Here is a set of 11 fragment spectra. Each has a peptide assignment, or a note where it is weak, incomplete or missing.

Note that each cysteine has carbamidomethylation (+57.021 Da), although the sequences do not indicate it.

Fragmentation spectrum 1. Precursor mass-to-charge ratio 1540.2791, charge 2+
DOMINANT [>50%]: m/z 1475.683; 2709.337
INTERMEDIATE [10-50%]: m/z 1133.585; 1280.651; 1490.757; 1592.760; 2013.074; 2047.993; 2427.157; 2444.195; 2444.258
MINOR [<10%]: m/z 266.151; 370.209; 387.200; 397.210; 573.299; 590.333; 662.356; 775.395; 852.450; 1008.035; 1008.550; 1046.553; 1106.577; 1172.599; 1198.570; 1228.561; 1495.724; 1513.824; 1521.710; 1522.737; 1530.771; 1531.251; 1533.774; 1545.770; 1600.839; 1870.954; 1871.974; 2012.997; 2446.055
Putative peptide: QQLPPAPPTTPSVTAPPAEPQVGEDAETPR picked at isotope +1
ID confidence: 0.60
Lower-ranked matches: none in contention
Ions assigned:
* 266.151 = internal-PPA
* 370.209 = b3
* 397.210 = internal-PPTT
* 573.299 = y5
* 1198.570 = y11
* 1530.771 = parent-18^2
* 1531.251 = parent-17^2
* 1592.760 = y15
* 2047.993 = y20
* 2427.157 = y24-17
* 2444.195 = y24
* 2709.337 = y27

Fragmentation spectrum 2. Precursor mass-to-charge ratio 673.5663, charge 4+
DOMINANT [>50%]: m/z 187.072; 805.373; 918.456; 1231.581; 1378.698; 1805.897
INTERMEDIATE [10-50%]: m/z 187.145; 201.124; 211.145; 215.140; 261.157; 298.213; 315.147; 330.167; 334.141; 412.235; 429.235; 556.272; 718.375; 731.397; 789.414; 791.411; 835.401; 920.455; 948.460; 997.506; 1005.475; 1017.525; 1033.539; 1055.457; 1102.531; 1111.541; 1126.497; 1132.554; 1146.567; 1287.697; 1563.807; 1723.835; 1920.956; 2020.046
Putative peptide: DAANFNHAQLDDPAVNHEIDEINK picked at isotope +1
ID confidence: 0.80
Lower-ranked matches: DAAN[Deamidated]FNHAQLDDPAVNHEIDEINK, 0.05
Deamidation and a 13C precursor both add about 1 Da.
Ions assigned for the leading candidate:
* 187.072 = b2
* 261.157 = y2
* 556.272 = y9^2
* 731.397 = y6
* 835.401 = y22^3
* 997.506 = y8
* 1111.541 = y9
* 1378.698 = y12

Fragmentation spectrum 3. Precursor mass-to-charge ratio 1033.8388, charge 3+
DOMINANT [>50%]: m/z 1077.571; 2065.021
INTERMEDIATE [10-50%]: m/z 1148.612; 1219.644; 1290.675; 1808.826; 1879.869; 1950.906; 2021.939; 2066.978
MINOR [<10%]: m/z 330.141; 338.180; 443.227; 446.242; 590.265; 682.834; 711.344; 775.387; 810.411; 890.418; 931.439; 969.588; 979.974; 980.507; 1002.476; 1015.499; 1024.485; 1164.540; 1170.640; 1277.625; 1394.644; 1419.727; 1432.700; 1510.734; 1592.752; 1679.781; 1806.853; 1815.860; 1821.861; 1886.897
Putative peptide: SNQLM[Oxidation]PKPDHLSWEEAAAPGLVNSTAYR picked at isotope +1
ID confidence: 0.99
Lower-ranked matches: none in contention
Formula: C135H208N38O44S
Matched intensity: 64%
Ions assigned:
* 330.141 = b3
* 338.180 = y2
* 443.227 = b4
* 590.265 = b5
* 682.834 = b12^2
* 711.344 = y6
* 810.411 = y7
* 931.439 = b16-18^2
* 980.507 = y9
* 1002.476 = b18-18^2
* 1077.571 = y10
* 1148.612 = y11
* 1164.540 = b10
* 1219.644 = y12
* 1277.625 = b11
* 1290.675 = y13
* 1419.727 = y14
* 1679.781 = b14
* 1808.826 = b15
* 1815.860 = b16-64
* 1821.861 = y17
* 1879.869 = b16
* 1886.897 = b17-64
* 1950.906 = b17
* 2021.939 = b18

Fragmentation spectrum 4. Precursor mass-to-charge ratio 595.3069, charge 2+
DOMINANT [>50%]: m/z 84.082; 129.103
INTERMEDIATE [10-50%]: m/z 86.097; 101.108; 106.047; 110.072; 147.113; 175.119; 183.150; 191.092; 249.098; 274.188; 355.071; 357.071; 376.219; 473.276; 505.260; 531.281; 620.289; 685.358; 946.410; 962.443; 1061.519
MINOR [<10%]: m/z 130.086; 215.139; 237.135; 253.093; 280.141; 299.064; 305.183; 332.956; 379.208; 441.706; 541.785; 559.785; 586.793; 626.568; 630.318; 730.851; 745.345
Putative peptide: KVDVQN[Deamidated]EAGTK
ID confidence: 0.99
Lower-ranked matches: none in contention
Formula: C49H84N14O20
Precursor error: +0.5 ppm
Matched intensity: 52%
Ions assigned:
* 84.082 = imm. K-17
* 101.108 = a1
* 129.103 = y1-18
* 130.086 = y1-17
* 147.113 = y1
* 305.183 = y3
* 376.219 = y4
* 505.260 = y5
* 586.793 = parent-17^2
* 620.289 = y6
* 685.358 = b6
* 962.443 = y9
* 1061.519 = y10

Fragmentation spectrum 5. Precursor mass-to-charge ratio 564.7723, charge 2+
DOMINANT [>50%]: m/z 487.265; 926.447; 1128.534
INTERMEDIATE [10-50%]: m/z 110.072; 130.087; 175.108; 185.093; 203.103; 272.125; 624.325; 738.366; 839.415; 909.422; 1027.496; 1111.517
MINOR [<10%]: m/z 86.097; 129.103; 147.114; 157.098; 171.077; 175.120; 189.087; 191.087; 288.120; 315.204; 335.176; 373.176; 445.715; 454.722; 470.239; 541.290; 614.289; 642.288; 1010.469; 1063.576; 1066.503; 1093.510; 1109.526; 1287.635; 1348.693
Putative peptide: TTSTNHPNTR
ID confidence: 0.99
Lower-ranked matches: none in contention
Formula: C44H73N17O18
Precursor error: -1.7 ppm
Matched intensity: 69%
Ions assigned:
* 110.072 = imm. H
* 171.077 = internal-TS-18
* 175.108 = a2
* 175.120 = y1
* 185.093 = b2-18
* 189.087 = internal-TS
* 203.103 = b2
* 272.125 = b3-18
* 373.176 = b4-18
* 454.722 = y8-18^2
* 470.239 = y4-17
* 487.265 = y4
* 614.289 = a6
* 624.325 = y5
* 642.288 = b6
* 738.366 = y6
* 839.415 = y7
* 909.422 = y8-17
* 926.447 = y8
* 1010.469 = y9-17
* 1027.496 = y9

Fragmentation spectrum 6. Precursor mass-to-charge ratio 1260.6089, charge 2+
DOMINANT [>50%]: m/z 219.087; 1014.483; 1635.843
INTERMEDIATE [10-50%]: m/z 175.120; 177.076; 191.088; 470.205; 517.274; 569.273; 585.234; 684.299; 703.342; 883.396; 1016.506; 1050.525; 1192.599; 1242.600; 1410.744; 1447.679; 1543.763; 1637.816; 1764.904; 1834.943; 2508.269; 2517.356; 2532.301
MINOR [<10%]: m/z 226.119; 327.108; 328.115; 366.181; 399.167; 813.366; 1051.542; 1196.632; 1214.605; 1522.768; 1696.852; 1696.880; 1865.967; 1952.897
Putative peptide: DPDWAVAGAPQPVTVPVDADAAAER picked at isotope +2
ID confidence: 0.90
Lower-ranked matches: none in contention
Formula: C110H168N30O38
Matched intensity: 47%
Ions assigned:
* 175.120 = y1
* 226.119 = internal-PQ
* 328.115 = b3
* 399.167 = internal-PDW
* 470.205 = internal-PDWA
* 517.274 = y5
* 569.273 = internal-PDWAV
* 585.234 = b5
* 684.299 = b6
* 703.342 = y7
* 883.396 = b9
* 1014.483 = y10
* 1214.605 = y12
* 1410.744 = y14
* 1635.843 = y16
* 1834.943 = y19

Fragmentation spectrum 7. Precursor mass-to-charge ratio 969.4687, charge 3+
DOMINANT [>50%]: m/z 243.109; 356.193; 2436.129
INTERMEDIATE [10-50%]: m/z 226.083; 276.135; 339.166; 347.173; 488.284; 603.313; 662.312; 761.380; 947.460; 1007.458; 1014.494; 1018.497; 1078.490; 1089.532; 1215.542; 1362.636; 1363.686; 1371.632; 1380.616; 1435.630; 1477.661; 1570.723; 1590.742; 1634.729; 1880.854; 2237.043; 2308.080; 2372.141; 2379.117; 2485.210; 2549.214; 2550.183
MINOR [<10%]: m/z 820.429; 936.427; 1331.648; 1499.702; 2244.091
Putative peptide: NQLLGAAQEVFVAQGYHAAAM[Oxidation]DDIAER picked at isotope +2
ID confidence: 0.99
Lower-ranked matches: none in contention
Formula: C125H194N36O42S
Matched intensity: 70%
Ions assigned:
* 226.083 = b2-17
* 243.109 = b2
* 339.166 = b3-17
* 356.193 = b3
* 488.284 = y4
* 603.313 = y5
* 936.427 = y8
* 1007.458 = y9
* 1014.494 = y10-64
* 1078.490 = y10
* 1215.542 = y11
* 1331.648 = y25^2
* 1371.632 = y13-64
* 1435.630 = y13
* 1570.723 = y15-64
* 1634.729 = y15
* 1880.854 = y17
* 2237.043 = y20
* 2308.080 = y21
* 2372.141 = y23-64
* 2379.117 = y22
* 2436.129 = y23
* 2485.210 = y24-64
* 2549.214 = y24

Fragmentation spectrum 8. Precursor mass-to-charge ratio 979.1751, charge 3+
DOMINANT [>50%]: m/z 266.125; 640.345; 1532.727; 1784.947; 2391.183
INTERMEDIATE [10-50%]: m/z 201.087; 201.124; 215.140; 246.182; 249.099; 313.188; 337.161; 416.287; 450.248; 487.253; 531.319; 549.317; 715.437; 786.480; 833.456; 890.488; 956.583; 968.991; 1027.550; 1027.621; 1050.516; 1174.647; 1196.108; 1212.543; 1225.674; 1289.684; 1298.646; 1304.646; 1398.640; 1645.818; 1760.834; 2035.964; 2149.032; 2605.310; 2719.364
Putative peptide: HQAIVGNIGHFDNEIDM[Oxidation]AGLAAIDGIVK picked at isotope +1
ID confidence: 0.90
Lower-ranked matches: none in contention
Formula: C128H204N36O41S
Matched intensity: 55%
Ions assigned:
* 246.182 = y2
* 249.099 = b2-17
* 266.125 = b2
* 313.188 = internal-QAI
* 337.161 = b3
* 416.287 = y4
* 450.248 = b4
* 531.319 = y5
* 549.317 = b5
* 715.437 = y7
* 786.480 = y8
* 833.456 = b8
* 890.488 = b9
* 956.583 = y10
* 1027.550 = b10
* 1027.621 = y11
* 1174.647 = y12
* 1289.684 = y13
* 1532.727 = b14
* 1645.818 = b15
* 1760.834 = b16
* 2035.964 = b19
* 2149.032 = b20

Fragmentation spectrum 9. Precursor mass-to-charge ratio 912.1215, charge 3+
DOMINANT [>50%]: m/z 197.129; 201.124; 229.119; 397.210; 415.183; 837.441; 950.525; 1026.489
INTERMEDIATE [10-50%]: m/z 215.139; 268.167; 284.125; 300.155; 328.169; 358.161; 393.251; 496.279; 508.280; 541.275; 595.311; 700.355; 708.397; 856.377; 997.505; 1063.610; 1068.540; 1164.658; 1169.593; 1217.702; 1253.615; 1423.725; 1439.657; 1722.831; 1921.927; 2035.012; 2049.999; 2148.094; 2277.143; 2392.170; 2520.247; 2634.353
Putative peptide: LTQDELLAQFEEMTLIELSDFVK + a sodium ion in place of a proton (+21.982 Da) (site open)
ID confidence: 0.90
Lower-ranked matches: none in contention
Ions assigned:
* 197.129 = y3^2
* 201.124 = internal-LS
* 215.139 = b2
* 358.161 = internal-DEL
* 393.251 = y3
* 508.280 = y4
* 595.311 = y5
* 700.355 = b6
* 708.397 = y6
* 837.441 = y7
* 950.525 = y8
* 1063.610 = y9
* 1164.658 = y10
* 1439.657 = b12
* 1722.831 = y14
* 1921.927 = y16
* 2035.012 = y17
* 2148.094 = y18
* 2277.143 = y19
* 2392.170 = y20
* 2520.247 = y21

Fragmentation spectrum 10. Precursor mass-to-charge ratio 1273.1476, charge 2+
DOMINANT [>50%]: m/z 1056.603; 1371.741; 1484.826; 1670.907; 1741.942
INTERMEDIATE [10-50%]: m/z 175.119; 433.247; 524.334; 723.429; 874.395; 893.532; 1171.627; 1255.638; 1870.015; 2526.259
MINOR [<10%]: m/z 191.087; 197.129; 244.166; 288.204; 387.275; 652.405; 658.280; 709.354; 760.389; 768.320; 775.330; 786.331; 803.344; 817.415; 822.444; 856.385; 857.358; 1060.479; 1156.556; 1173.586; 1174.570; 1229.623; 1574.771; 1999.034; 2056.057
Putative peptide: VSTNSGEQAWLVTDYGLAQHVLR picked at isotope +1
ID confidence: 0.99
Lower-ranked matches: none in contention
Formula: C112H174N32O36
Matched intensity: 86%
Ions assigned:
* 175.119 = y1
* 288.204 = y2
* 387.275 = y3
* 524.334 = y4
* 658.280 = b7-17
* 723.429 = y6
* 786.331 = b8-17
* 803.344 = b8
* 856.385 = b9-18
* 857.358 = b9-17
* 874.395 = b9
* 893.532 = y8
* 1056.603 = y9
* 1060.479 = b10
* 1171.627 = y10
* 1255.638 = y11-17
* 1371.741 = y12
* 1484.826 = y13
* 1670.907 = y14
* 1741.942 = y15
* 1870.015 = y16
* 1999.034 = y17
* 2056.057 = y18

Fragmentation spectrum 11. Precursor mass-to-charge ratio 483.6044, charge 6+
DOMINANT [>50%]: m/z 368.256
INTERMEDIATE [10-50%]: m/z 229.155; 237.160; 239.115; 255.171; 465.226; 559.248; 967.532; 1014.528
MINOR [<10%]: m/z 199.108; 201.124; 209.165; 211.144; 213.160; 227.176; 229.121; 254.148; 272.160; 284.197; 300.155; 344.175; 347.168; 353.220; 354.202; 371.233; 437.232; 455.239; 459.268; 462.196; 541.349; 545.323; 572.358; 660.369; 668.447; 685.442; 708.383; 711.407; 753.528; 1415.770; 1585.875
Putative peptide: DGKPTLVKPEHVNLGLAIDLVKPN[Deamidated]GDR
ID confidence: 0.90
Lower-ranked matches: none in contention
Formula: C128H214N36O40
Precursor error: +0.3 ppm
Matched intensity: 14%
Ions assigned:
* 344.175 = y6^2
* 347.168 = y3
* 462.196 = y4
* 559.248 = y5
* 708.383 = b13^2
* 711.407 = b7
* 1014.528 = y9
* 1415.770 = b13
* 1585.875 = b15

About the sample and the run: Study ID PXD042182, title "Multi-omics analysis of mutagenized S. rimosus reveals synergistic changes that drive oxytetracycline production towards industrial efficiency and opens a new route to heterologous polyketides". Species of origin: Streptomyces rimosus subsp. rimosus. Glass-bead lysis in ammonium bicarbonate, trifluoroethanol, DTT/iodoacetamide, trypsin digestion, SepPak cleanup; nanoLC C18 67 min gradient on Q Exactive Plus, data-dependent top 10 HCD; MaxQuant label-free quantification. Protein cleavage by trypsin. Fragments with a clear isotope pattern were recalculated as singly charged ions.